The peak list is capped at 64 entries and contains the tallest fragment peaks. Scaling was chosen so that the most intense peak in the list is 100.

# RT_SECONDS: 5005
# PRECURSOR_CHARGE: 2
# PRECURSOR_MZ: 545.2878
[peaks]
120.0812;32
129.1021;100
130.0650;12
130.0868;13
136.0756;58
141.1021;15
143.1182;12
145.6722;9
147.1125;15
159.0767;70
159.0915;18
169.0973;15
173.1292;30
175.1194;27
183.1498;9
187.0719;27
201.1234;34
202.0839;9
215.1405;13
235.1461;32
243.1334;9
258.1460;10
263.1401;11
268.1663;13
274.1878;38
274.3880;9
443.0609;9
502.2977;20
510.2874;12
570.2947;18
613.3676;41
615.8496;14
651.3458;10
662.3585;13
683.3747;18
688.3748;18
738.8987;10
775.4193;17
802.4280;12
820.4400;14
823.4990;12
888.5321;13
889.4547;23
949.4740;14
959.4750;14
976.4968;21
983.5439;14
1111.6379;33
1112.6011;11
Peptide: LSNSWLDVR
Confidence in the match: 0.99
Runners-up: none
Elemental formula: C48H76N14O15
Precursor error: -0.4 ppm
Cleavages seen: 7 of 8
Source protein: Interleukin-1 receptor-associated kinase 3 (Irak3, Q8K4B2)
Residues: 48-56
Precursor neutral mass: 1088.561 Da
Residues whose order the peaks leave open: L6-D7
Peak identities:
159.09 immonium W
173.13 a2+
175.12 y1+
201.12 b2+
274.19 y2+
502.30 y4+
688.37 y5+
775.42 y6+
889.45 y7+
959.48 y8-NH3+
976.50 y8+

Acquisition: The material is from Mus musculus. Enzyme used for proteolysis: trypsin. Instrument: Orbitrap Exploris 480; fragmentation: HCD.